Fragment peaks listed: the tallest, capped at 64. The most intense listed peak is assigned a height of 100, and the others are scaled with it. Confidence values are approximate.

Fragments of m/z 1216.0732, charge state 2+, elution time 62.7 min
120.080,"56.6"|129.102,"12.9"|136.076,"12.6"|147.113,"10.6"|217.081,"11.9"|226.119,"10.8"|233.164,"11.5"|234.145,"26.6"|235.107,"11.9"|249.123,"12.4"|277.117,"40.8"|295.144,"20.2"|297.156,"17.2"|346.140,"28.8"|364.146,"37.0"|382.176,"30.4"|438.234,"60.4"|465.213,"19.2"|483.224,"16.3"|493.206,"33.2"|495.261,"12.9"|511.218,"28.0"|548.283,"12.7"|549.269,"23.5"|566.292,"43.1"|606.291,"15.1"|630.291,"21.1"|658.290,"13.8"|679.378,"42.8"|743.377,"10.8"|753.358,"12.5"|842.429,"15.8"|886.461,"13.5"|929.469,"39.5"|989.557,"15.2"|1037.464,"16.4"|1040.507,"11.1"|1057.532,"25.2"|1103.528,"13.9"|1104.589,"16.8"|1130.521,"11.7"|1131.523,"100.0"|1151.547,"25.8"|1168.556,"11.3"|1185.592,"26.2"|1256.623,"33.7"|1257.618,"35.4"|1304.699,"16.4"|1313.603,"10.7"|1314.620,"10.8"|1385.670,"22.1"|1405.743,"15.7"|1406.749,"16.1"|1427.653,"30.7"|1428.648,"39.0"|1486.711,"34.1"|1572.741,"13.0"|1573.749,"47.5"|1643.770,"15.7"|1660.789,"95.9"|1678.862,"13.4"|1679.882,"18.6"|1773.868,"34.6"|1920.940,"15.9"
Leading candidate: FESFFLSSTQ[+0.9840]AQQSYLQGFSK
Confidence in the match: good, 95%
Close rivals: none
Monoisotopic mass: 2430.1380 Da
Error: -2.5 ppm
Intensity explained: 69%
Backbone bonds with an ion: 18 of 20
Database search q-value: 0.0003
Fragment assignments:
ion	m/z
y15	1660.789
y4	438.234
immonium F	120.080
y14	1573.749
y5	566.292
y6	679.378
b2	277.117
y8	929.469
b3	364.146
y11 iso1	1257.618
y16	1773.868
y13	1486.711
y11	1256.623
b4-H2O	493.206
int(SFF)	382.176
b3-H2O	346.140
b4	511.218
y2	234.145
y10	1185.592
y9	1057.532
y5-NH3	549.269
y12	1385.670
a5	630.291
int(FF)	295.144
a4	483.224
y17	1920.940
y7	842.429
y15-NH3	1643.770
b5	658.290
y1-H2O	129.102
int(SFFL)	495.261
y5-H2O	548.283
immonium Y	136.076
b6-H2O	753.358
a2	249.123
int(SF)	235.107
int(ES)	217.081
y10-NH3	1168.556
y9-NH3	1040.507
y1	147.113

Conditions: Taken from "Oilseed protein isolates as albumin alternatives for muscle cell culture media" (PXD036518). Protease for the digest: trypsin. Instrument = Orbitrap Exploris 480; fragmentation = HCD.